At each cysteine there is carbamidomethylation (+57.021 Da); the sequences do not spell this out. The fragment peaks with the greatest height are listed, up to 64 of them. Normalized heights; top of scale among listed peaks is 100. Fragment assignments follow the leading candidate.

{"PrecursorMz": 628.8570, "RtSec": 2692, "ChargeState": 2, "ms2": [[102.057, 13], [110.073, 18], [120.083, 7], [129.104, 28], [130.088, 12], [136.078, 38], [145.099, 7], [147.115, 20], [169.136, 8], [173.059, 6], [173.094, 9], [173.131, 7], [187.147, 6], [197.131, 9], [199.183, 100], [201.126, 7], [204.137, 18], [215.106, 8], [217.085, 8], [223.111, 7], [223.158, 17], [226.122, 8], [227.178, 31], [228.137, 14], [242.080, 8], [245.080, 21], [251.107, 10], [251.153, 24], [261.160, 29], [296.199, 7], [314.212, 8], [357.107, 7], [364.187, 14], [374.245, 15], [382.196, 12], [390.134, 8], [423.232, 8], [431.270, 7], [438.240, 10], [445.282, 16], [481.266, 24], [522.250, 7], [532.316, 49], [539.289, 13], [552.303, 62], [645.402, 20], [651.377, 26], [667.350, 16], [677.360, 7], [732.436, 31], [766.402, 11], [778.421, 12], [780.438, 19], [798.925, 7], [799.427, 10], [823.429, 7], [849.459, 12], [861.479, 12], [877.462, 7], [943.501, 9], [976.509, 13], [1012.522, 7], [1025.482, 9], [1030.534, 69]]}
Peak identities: 147.115: y1+ +K | 204.137: y2+ +G | 438.240: y4+ +YA | 539.289: y5+ +T | 667.350: y6+ +Q | 780.438: y7+ +I | 943.501: y8+ +Y | 1030.534: y9+ +S | 227.178: b2+ +II | 314.212: b3+ +S | 129.104: y1-H2O+ | 130.088: y1-NH3+ | 1012.522: y9-H2O+ | 296.199: b3-H2O+ | 199.183: a2+ | 136.078: imm(Y)
Sequence: IISYIQTYAGK
Chance of being right: 99%
Elemental formula: C59H93N13O17
Protein's organism: Carnobacterium maltaromaticum
Neutral mass: 1255.699 Da

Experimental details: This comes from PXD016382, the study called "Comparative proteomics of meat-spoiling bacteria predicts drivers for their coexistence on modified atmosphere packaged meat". Experimental condition: material: bacterial cells; medium: meat simulation medium; time: exponential growth phase. The protease used was trypsin. Instrument used: Q Exactive HF-X. Fragmentation used: HCD.